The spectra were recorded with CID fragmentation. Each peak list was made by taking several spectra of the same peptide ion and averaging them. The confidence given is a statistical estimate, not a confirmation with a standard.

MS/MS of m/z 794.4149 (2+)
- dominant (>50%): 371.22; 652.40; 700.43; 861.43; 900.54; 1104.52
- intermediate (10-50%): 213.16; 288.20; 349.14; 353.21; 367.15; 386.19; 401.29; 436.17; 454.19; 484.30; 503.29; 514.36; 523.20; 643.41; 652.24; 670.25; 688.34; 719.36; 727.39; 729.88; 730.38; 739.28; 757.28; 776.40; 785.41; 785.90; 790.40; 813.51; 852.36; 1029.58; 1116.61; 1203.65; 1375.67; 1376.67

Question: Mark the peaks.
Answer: 288.20 y_2+, 514.36 y_4+, 643.41 y_5+, 700.43 y_6+, 813.51 y_7+, 900.54 y_8+, 1029.58 y_9+, 1116.61 y_10+, 1203.65 y_11+, 729.88 y_14++, 367.15 b_4-H2O+, 454.19 b_5-H2O+, 670.25 b_7-H2O+, 757.28 b_8-H2O+, 785.41 p-H2O++, 785.90 p-NH3++, 730.38 y_14++ iso1

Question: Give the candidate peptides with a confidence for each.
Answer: EPSASSESLGELLIR - high

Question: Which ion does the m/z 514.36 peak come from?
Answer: m/z 514.36 is identified as y_4+, representing the last 4 residues (LLIR), charge 1+.

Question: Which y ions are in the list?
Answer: y2, y4, y5, y6, y7, y8, y9, y10, y11 and y14.